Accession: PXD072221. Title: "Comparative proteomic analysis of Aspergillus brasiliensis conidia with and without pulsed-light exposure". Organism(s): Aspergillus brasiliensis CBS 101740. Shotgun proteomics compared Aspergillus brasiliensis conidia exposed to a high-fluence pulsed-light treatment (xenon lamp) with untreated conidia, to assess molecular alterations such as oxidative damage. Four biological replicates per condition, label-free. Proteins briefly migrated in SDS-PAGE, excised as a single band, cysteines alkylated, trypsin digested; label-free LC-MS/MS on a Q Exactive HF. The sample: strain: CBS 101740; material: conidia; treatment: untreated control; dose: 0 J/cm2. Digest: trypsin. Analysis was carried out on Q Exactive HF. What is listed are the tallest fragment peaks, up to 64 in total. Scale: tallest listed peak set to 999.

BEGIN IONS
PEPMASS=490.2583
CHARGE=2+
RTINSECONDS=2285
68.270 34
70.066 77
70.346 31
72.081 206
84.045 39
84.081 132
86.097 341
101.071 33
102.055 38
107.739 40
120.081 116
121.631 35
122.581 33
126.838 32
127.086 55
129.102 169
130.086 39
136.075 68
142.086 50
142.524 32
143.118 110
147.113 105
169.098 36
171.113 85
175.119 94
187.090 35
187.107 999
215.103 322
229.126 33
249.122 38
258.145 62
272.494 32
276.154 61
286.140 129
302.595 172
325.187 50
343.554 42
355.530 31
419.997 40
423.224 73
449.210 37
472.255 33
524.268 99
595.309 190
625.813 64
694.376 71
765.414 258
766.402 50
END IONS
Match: DVAVATFEK
Confidence: 99%
Mods: none | Molecular formula: C44H70N10O15 | Calculated monoisotopic mass: 978.5022 Da | Backbone bonds with an ion: 7 of 8 | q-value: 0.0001 | Source protein: Leukotriene A(4) hydrolase (ASPBRDRAFT_200201, A0A1L9U763) | Residues: 630-638 | Species: Aspergillus brasiliensis
Peak annotations:
y1 +K: 147.113
y2 +E: 276.154
y3 +F: 423.224
y4 +T: 524.268
y5 +A: 595.309
y6 +V: 694.376
y7 +A: 765.414
b2 +DV: 215.103
b3 +A: 286.140
y1-H2O: 129.102
y1-NH3: 130.086
a2: 187.107
a3: 258.145
VA-CO internal: 143.118
VA internal: 171.113
TF internal: 249.122
immonium V: 72.081
immonium E-H2O: 84.045
immonium K-NH3: 84.081
immonium E: 102.055
immonium F: 120.081